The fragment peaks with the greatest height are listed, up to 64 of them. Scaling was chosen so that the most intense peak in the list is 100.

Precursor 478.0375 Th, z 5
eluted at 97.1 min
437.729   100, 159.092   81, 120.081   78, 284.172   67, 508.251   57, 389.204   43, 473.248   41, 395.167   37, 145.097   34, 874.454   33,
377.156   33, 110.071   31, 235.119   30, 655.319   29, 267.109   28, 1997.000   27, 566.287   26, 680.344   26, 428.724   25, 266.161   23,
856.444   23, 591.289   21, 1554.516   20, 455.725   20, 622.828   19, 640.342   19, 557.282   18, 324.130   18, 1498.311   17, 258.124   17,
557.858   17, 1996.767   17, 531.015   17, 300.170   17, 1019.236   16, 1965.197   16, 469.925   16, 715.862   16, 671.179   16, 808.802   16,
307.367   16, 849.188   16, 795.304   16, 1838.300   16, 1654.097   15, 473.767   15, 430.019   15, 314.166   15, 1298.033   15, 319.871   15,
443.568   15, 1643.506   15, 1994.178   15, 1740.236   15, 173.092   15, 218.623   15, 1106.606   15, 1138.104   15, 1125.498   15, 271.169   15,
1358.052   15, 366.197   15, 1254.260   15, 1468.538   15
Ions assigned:
ion	m/z
y2	284.17
y6	640.34
y7²⁺	389.20
y8	874.45
y8²⁺	437.73
y9²⁺	473.25
y10²⁺	566.29
y11²⁺	622.83
y12²⁺	680.34
y13²⁺	715.86
b2	267.11
b3	324.13
b4	395.17
b5	508.25
b6	655.32
y2-H2O	266.16
y8-H2O	856.44
y8-H2O²⁺	428.72
y10-H2O²⁺	557.28
b4-H2O	377.16
int. TA-CO	145.10
int. TA	173.09
int. PH	235.12
int. WA	258.12
int. LW	300.17
int. PHAVAD	591.29
imm(H)	110.07
imm(F)	120.08
imm(W)	159.09
Interpretation: EHGALFETAADLWAPHAVADHK (confidence 99%)
PTMs: none
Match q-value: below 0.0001
Source protein: DJ-1/PfpI domain-containing protein (CHLRE_01g004900v5, A0A2K3E4Y8)
Position in protein: 183-204
Taxon: Chlamydomonas reinhardtii
Measured neutral mass: 2385.151 Da
Order not fixed by the main ion series: E1-H2, E7-A9, A17-D20, H21-K22

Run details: Taxon: Chlamydomonas reinhardtii. Conditions of this sample: material: soluble secretome of mating gametes; extract: SDS-PAGE gel slice, tryptic digest. The protease here was trypsin. Which instrument? Orbitrap Fusion.